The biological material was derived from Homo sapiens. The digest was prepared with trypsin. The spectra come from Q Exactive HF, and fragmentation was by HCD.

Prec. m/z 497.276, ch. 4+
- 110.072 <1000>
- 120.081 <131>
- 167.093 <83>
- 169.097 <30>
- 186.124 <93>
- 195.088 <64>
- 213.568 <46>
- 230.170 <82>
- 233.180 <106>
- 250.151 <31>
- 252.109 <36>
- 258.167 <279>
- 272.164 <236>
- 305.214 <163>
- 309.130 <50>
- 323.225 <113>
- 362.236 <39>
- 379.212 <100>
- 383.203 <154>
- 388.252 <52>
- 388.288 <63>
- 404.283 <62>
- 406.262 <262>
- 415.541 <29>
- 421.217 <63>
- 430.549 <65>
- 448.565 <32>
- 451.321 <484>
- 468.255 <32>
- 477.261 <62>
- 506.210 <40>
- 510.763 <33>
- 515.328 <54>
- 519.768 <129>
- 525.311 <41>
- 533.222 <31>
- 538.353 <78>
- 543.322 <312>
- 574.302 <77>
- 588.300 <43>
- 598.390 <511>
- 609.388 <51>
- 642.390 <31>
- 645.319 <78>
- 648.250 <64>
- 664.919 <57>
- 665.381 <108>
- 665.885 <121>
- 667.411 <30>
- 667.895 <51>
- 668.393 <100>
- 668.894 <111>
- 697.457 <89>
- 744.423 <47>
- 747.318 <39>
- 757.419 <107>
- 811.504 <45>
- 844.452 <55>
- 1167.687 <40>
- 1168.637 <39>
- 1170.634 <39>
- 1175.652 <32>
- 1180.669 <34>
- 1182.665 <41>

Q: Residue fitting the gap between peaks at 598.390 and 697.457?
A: The observed gap, 99.067, agrees with the residue mass of valine (V), 99.068.

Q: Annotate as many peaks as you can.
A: 110.072 imm(H) | 120.081 imm(F) | 167.093 int. HG-CO | 195.088 int. HG | 252.109 int. HN | 272.164 b2(2+) | 305.214 tag ion | 309.130 int. GHN | 379.212 b4(2+) | 406.262 b1 | 430.549 b9(3+) | 451.321 y1 | 510.763 b7-H2O(2+) | 515.328 a2 | 519.768 b7(2+) | 525.311 b2-H2O | 543.322 b2 | 588.300 b8(2+) | 598.390 y2 | 642.390 b3 | 645.319 b9(2+) | 697.457 y3 | 757.419 b4 | 811.504 y4 | 844.452 b5

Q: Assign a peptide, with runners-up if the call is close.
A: [TMTpro]-THVDSHGHNVFK[TMTpro] (prob. 99%)

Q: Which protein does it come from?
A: DNA replication licensing factor MCM2 (MCM2, P49736), residues 205 to 216.

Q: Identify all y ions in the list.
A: y1, y2, y3 and y4.

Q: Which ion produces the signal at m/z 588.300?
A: The annotation at m/z 588.300 is b8(2+), which stands for the first 8 residues (THVDSHGH), charge 2+.